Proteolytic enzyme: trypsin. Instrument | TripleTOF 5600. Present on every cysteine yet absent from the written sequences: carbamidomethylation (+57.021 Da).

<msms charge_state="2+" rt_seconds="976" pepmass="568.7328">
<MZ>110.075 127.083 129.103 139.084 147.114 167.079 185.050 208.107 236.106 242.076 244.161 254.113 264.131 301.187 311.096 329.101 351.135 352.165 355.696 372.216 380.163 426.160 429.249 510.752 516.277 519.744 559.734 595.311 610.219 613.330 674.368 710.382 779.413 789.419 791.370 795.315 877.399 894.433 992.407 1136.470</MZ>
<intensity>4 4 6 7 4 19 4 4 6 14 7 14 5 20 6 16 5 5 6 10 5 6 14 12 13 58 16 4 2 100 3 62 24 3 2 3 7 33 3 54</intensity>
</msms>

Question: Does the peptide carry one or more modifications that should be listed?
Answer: Yes, it is modified: phosphorylation on S4.

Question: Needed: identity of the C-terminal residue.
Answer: Lysine, written K.

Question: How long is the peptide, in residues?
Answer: Residue count: 12.

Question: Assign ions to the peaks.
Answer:
  147.114 y1
  244.161 y2
  301.187 y3
  429.249 y5
  516.277 y6
  613.330 y7
  710.382 y8
  355.696 y8++
  992.407 y10
  129.103 y1-H2O
  595.311 y7-H2O
  779.413 y9-H3PO4
  894.433 y10-H3PO4
  242.076 b3-H2O
  426.160 b5-H3PO4
  795.315 b10-H3PO4
  519.744 p-H3PO4++
  559.734 p-H2O++

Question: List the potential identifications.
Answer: GSDS[+79.9663]PPSGAGPK (99%)